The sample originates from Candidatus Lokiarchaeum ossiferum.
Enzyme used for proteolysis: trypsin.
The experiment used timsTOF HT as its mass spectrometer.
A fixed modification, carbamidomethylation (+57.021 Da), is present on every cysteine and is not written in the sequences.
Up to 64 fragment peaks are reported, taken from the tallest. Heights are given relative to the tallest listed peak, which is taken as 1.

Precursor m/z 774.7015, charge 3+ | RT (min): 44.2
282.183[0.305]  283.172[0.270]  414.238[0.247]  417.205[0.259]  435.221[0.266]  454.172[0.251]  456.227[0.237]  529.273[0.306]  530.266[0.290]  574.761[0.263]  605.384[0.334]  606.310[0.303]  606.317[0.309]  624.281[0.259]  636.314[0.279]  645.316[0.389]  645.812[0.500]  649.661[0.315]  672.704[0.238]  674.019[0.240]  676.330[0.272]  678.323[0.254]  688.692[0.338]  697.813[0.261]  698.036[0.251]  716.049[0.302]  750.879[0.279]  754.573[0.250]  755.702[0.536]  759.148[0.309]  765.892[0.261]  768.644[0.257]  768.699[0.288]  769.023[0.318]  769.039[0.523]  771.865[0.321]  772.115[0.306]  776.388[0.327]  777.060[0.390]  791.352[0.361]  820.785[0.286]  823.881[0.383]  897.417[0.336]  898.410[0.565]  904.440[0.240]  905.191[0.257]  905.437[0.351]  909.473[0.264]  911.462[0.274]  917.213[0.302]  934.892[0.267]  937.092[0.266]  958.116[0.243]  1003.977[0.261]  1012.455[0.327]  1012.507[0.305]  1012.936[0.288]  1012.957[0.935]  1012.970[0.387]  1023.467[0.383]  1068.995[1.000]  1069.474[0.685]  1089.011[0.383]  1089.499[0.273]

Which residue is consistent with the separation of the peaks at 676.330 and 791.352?
The gap equals 115.022 and corresponds to aspartate (D), which has a residue mass of 115.027.

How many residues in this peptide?
Residues: 20.

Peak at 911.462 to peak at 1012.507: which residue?
Measured gap 101.045 versus residue mass 101.048: a match to threonine (T).

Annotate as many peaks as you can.
y4	435.221
y8	911.462
y8^2	456.227
y9 +T	1012.507
y11^2 +NY	645.316
y14^2 +DLE	823.881
y15^2 +F	897.417
y17^2 +DD	1012.455
y18^2 +L	1068.995
b4	414.238
b6 +DF	676.330
b7 +D	791.352
b8 +L	904.440
y4-H2O	417.205
y11-H2O^2	636.314
b3-NH3	282.183
b12-NH3^2	697.813
p-H2O^3	768.699
p-NH3^3	769.023
y11^2+i	645.812
p-H2O^3+i	769.039

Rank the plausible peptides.
GKLDDFDLENYTHPELSSNK (prob. 99%)

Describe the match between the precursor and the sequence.
The deviation from the calculated m/z of 774.7010 is +0.6 ppm.

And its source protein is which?
Ferredoxin-type protein NapF (NEF87_004056, A0ABY6HW74), residues 422 to 441.